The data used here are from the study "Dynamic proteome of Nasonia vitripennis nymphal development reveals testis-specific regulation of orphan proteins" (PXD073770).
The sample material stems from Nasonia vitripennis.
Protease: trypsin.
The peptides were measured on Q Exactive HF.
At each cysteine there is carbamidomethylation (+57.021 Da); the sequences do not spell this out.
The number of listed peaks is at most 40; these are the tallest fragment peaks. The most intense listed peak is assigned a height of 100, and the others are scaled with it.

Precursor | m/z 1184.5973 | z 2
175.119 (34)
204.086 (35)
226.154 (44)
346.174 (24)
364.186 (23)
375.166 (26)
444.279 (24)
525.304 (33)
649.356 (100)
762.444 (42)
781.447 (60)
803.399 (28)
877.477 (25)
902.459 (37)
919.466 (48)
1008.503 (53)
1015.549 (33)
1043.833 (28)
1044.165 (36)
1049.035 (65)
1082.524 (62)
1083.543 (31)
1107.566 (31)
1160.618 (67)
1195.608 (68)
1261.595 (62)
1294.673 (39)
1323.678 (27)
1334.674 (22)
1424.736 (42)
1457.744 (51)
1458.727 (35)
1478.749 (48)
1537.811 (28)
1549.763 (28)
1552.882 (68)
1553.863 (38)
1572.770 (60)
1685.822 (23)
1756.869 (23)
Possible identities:
  IYSINNNAGSNLVMDLPEYLK	strong
Molecular formula: C105H166N26O34S
Theoretical neutral mass: 2367.1780 Da
Share of listed intensity explained: 26%
Source protein: G domain-containing protein (107980959, A0A7M7J2Y3)
Organism: Nasonia vitripennis
Observed mass: 2367.180 Da
Order not shown by the fragments: I1-S3, I4-N7, G9-L12, P17-K21
Assignments: 346.174 -> b3-H2O; 364.186 -> b3; 649.356 -> y5; 762.444 -> y6; 877.477 -> y7; 1008.503 -> y8; 1107.566 -> y9; 1261.595 -> b12; 1478.749 -> y13; 1549.763 -> y14